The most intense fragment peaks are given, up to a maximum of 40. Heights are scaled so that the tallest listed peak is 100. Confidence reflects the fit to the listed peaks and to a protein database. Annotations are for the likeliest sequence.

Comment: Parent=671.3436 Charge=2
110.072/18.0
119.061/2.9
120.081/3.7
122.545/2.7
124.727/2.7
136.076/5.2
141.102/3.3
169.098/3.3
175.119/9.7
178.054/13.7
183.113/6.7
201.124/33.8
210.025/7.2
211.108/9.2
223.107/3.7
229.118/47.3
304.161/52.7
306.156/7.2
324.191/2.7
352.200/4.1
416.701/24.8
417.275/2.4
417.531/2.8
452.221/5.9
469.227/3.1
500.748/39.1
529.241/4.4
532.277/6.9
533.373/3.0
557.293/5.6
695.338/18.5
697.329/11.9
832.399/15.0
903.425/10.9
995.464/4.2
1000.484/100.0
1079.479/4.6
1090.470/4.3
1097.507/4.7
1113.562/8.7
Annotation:
  1000.484 y8
  304.161 y2
  229.118 b2
  500.748 y8++
  201.124 a2
  416.701 y6++
  695.338 y5
  110.072 immonium H
  832.399 y6
  697.329 internal-PAHYLD
  903.425 y7
  175.119 y1
  211.108 b2-H2O
  1113.562 y9
  306.156 internal-PAH
  532.277 y4
  452.221 y7++
  557.293 y9++
  136.076 immonium Y
  529.241 internal-HYLD
  169.098 internal-PA
  141.102 internal-PA-CO
  324.191 b3-H2O
Suggested sequence: EVIPAHYLDER (high)
Modified residues: none
Molecular formula: C60H92N16O19
Calculated mass: 1340.6725 Da
Matched intensity: 85%
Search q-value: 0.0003
Neutral mass: 1340.673 Da
Residues the ladder does not order: E1-V2, L8-D9

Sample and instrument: The digestion used trypsin. These are HCD spectra acquired on Q Exactive.